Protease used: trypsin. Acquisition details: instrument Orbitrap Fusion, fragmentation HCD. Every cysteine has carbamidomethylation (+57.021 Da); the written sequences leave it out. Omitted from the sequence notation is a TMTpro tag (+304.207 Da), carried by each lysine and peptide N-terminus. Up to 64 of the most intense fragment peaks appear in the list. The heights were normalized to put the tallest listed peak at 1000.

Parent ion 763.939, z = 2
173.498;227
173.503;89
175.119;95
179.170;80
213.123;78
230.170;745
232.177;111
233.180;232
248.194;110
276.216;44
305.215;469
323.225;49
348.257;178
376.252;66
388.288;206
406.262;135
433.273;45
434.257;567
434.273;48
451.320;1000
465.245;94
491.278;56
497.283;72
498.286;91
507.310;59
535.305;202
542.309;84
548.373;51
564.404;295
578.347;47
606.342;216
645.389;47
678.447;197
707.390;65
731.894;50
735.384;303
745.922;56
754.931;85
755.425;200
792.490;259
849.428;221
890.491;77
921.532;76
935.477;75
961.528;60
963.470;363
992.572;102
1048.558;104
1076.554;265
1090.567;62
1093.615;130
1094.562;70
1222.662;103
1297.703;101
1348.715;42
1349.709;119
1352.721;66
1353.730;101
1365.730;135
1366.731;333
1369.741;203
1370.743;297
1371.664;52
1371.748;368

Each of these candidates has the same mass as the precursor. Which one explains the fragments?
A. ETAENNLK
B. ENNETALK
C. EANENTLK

A, namely ETAENNLK. How many b and y ions does each candidate match? 14 for A, 7 for B and 6 for C.

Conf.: 0.99
Interpreted peaks:
* 305.22 = tag ion
* 406.26 = a1
* 434.26 = b1
* 451.32 = y1
* 507.31 = a2
* 535.31 = b2
* 564.40 = y2
* 578.35 = a3
* 606.34 = b3
* 678.45 = y3
* 707.39 = a4
* 735.38 = b4
* 754.93 = precursor-H2O(2+)
* 755.43 = precursor-NH3(2+)
* 792.49 = y4
* 849.43 = b5
* 921.53 = y5
* 935.48 = a6
* 963.47 = b6
* 992.57 = y6
* 1048.56 = a7
* 1076.55 = b7
* 1093.62 = y7